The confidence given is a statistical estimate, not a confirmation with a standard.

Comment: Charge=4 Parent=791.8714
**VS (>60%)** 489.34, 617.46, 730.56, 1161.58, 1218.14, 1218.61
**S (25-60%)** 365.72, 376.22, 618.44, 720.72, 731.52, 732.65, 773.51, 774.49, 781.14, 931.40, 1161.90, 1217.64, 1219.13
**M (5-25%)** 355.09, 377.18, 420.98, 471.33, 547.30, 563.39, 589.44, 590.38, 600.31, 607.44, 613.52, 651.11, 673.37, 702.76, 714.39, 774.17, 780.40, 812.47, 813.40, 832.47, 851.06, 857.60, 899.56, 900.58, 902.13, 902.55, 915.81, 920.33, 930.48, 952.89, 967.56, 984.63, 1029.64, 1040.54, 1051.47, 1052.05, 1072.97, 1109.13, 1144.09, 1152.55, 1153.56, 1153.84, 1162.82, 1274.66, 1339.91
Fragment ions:
ion	m/z
y3 +NSR	376.22
y4 +I	489.34
y5 +Q	617.46
y6 +L	730.56
b9	1040.54
b19^2	1051.47
b21^2 +YG	1161.58
b22^2 +I	1218.14
b23^2 +L	1274.66
y4-H2O	471.33
y5-NH3	600.31
y5 M+1	618.44
y6 M+1	731.52
Best match: FESNFNTQ[+0.9840]ATNRNTDGSTDYGILQINSR (prob. 0.25) or FESNFN[+0.9840]TQATNRNTDGSTDYGILQINSR (prob. 0.20) or FESN[+0.9840]FNTQATNRNTDGSTDYGILQINSR (prob. 0.15) or FESNFNTQATNRN[+0.9840]TDGSTDYGILQINSR (prob. 0.10)
The doubt is over which residue is modified.
Neutral mass: 3163.456 Da

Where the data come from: The sample was obtained from Sulfobacillus thermosulfidooxidans. Part of a biomining project studying planktonic and biofilm cells of acidophilic bacteria during bioleaching of chalcopyrite, with single and mixed species cultures and different inoculation orders. This dataset covers the proteome of planktonic Sulfobacillus thermosulfidooxidans cells. Conditions of this sample: strain: DSM 9293; genome: GCF_900176145.1; material: planktonic cells. Cleavage enzyme: trypsin. Instrument of acquisition: LTQ Orbitrap Elite. Fragment masses are of low resolution, good to about 0.5 m/z.